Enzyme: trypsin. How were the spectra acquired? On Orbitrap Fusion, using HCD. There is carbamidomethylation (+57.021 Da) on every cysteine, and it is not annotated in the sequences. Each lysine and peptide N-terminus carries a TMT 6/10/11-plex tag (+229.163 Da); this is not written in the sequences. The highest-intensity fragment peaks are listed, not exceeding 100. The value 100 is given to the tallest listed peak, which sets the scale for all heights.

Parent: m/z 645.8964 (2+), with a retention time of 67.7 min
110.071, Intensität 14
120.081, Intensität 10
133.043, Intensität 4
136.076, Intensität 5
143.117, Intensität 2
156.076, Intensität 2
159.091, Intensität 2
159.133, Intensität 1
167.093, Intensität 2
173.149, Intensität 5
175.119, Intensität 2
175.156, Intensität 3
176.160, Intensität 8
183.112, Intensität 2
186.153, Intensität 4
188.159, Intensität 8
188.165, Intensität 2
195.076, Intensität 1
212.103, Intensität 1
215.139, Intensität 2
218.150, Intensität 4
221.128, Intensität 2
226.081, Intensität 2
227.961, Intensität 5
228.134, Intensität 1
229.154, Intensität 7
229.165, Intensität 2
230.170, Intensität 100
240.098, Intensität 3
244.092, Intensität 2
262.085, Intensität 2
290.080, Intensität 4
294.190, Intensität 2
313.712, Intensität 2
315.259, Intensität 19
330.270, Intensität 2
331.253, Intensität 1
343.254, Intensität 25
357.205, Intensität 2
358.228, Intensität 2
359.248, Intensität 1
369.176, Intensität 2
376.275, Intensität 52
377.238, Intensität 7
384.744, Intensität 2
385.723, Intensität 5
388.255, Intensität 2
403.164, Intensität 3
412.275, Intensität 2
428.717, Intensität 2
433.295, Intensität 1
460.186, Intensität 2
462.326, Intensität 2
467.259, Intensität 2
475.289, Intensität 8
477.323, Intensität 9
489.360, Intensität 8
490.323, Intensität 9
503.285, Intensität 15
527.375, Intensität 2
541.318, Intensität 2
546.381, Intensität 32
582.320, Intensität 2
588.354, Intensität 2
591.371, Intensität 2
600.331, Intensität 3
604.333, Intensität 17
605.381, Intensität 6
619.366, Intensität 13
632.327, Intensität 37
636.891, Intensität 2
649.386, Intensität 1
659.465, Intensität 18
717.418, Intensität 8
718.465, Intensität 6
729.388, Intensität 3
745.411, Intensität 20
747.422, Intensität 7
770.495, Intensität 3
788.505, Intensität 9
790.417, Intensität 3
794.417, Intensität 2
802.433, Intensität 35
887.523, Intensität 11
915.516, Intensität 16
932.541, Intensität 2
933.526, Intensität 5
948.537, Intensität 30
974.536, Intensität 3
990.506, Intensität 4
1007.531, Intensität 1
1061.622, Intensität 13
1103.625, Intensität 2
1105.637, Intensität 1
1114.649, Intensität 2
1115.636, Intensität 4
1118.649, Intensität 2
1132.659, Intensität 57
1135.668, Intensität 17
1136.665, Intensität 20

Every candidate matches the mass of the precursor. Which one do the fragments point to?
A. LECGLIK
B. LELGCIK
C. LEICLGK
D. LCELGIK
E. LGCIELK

D, that is, LCELGIK. Count the b and y ions that match: 8 for A, 7 for B, 7 for C, 12 for D and 6 for E.

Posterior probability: 95%
Assigned peaks:
133.043 imm(C(cam))
230.170 cleaved tag
262.085 internal-CE-CO
290.080 internal-CE
315.259 a1
343.254 b1
359.248 y1-NH3
376.275 y1
403.164 internal-CEL
460.186 internal-CELG
475.289 a2
489.360 y2
503.285 b2
546.381 y3
604.333 a3
632.327 b3
636.891 precursor-H2O²⁺
659.465 y4
717.418 a4
745.411 b4
770.495 y5-H2O
788.505 y5
802.433 b5
887.523 a6
915.516 b6
948.537 y6